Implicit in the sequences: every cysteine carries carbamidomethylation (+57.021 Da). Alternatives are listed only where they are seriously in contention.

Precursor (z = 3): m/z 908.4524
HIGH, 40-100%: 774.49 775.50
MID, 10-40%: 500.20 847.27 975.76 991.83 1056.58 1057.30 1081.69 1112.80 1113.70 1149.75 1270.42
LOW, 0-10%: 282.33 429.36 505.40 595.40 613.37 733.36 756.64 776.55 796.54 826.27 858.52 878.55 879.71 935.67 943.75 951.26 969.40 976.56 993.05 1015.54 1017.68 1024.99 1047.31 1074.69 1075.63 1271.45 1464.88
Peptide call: SPDEALENIYKLM[+15.9949]EGKDPATTGVTK (probable)
PTMs: oxidation on M13
Calculated monoisotopic mass: 2722.3371 Da
Intensity explained: 61%
Source protein: Tubulin polymerization promoting protein family member 2 (TPPP2, A0A8D0QLY7)
Location: 86-110
Protein's organism: Sus scrofa
Residues whose order the peaks leave open: D3-E4, N8-I9, K11-E14, K16-D17, P18-T20, T21-V23, T24-K25
Identified fragments: 505.40 (y5) | 774.49 (y8) | 1017.68 (y10) | 1074.69 (y11) | 796.54 (y15++) | 991.83 (y18++) | 1112.80 (y20++) | 1270.42 (y23++) | 847.27 (y23+++) | 879.71 (y24+++) | 429.36 (b4) | 500.20 (b5) | 613.37 (b6) | 969.40 (b9) | 975.76 (b17++) | 826.27 (b23+++) | 1047.31 (y19-H2O++) | 595.40 (b6-H2O) | 775.50 (y8 iso1)

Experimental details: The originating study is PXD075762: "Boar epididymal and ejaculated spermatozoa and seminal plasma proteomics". Source organism: Sus scrofa domesticus. Experimental condition: strain: Pietrain; material: ejaculated spermatozoa; health: mature fertile; fraction: gel band 16; extract: SDS extraction, SDS-PAGE in-gel tryptic digest. The peptides come from proteins digested with trypsin. The instrument was LTQ Orbitrap Velos, and the fragmentation method was CID. Fragment m/z values are accurate only to about 0.5.